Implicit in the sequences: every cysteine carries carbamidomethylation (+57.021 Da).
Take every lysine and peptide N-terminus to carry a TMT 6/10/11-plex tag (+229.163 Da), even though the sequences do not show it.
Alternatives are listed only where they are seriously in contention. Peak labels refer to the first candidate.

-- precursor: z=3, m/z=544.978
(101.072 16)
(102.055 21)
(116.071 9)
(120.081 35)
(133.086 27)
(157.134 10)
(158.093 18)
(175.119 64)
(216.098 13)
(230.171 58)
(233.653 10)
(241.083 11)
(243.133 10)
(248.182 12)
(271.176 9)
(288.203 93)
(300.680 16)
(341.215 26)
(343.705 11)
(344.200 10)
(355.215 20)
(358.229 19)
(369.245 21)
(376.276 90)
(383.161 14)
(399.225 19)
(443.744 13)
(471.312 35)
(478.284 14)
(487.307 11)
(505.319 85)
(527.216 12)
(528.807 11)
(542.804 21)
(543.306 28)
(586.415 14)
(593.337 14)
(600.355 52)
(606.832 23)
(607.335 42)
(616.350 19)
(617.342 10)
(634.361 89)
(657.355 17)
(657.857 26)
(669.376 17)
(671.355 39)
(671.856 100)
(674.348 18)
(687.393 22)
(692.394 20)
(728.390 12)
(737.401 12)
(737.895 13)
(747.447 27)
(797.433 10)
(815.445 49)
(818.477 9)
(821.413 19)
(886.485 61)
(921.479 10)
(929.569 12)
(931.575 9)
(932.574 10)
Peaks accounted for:
101.072 imm Q
102.055 imm E
230.171 intact tag
358.229 b1
376.276 y1
471.312 b2
487.307 y2-H2O
505.319 y2
600.355 b3
616.350 y3-H2O
634.361 y3
669.376 b4-H2O
687.393 b4
747.447 y4
797.433 b5-H2O
815.445 b5
818.477 y5
886.485 b6
Match: QLESQALEEK (prob. 0.99)
Elemental formula: C65[13C]8H123N15[15N]2O24
Theoretical neutral mass: 1631.9136 Da
Matched intensity: 41%
Backbone bonds with an ion: 9 of 9
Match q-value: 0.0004
Source protein: Methionine aminopeptidase 2 (Metap2, O08663)
Residues: 70-79
Residues the ladder does not order: none

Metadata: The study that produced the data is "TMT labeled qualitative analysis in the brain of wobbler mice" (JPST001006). Taxon: Mus musculus. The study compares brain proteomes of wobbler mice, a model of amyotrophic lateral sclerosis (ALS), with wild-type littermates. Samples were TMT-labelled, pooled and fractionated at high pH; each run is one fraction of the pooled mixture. Experimental condition: material: brain; tmt mix: wobbler and wild type; fraction: 5. Enzyme used for proteolysis: trypsin. The experiment used Q Exactive as its mass spectrometer.